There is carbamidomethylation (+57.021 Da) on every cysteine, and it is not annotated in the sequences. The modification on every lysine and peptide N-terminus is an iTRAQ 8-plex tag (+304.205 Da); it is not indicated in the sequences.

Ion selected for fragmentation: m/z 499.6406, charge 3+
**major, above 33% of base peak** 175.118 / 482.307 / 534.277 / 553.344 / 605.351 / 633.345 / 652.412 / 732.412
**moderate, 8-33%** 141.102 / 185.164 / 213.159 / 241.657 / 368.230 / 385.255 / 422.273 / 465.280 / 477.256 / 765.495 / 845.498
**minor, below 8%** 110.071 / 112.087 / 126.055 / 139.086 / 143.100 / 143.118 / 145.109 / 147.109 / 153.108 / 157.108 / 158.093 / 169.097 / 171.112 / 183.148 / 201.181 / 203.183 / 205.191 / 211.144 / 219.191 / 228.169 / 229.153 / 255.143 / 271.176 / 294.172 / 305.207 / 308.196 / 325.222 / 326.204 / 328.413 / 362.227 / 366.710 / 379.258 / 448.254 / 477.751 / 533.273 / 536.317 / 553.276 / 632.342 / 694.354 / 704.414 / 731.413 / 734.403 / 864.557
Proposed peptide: GDGVVLVAPPLR
Assignment confidence: 99%
PTMs: only the fixed ones; Calculated monoisotopic mass: 1495.9029 Da; Matched intensity: 88%; Backbone bonds with an ion: 10 of 11; Precursor neutral mass: 1495.900 Da; Order not shown by the fragments: P10-L11
Peak annotations: 633.345 = b4 | 482.307 = y4 | 732.412 = b5 | 534.277 = b3 | 553.344 = y5 | 652.412 = y6 | 605.351 = a4 | 175.118 = y1 | 477.256 = b2 | 465.280 = y4-NH3 | 845.498 = b6 | 765.495 = y7 | 185.164 = int. VL-CO | 385.255 = y3 | 213.159 = int. VL | 241.657 = y4++ | 141.102 = int. AP-CO | 368.230 = y3-NH3 | 362.227 = b1 | 169.097 = int. AP | 864.557 = y8 | 183.148 = int. PL-CO | 308.196 = int. PPL | 143.118 = int. VA-CO | 536.317 = y5-NH3 | 211.144 = int. PL | 158.093 = y1-NH3 | 112.087 = imm(R-NH3) | 171.112 = int. VA | 271.176 = y2-NH3 | 157.108 = y1-H2O

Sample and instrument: Digested with trypsin. Tandem mass spectra were obtained on Q Exactive.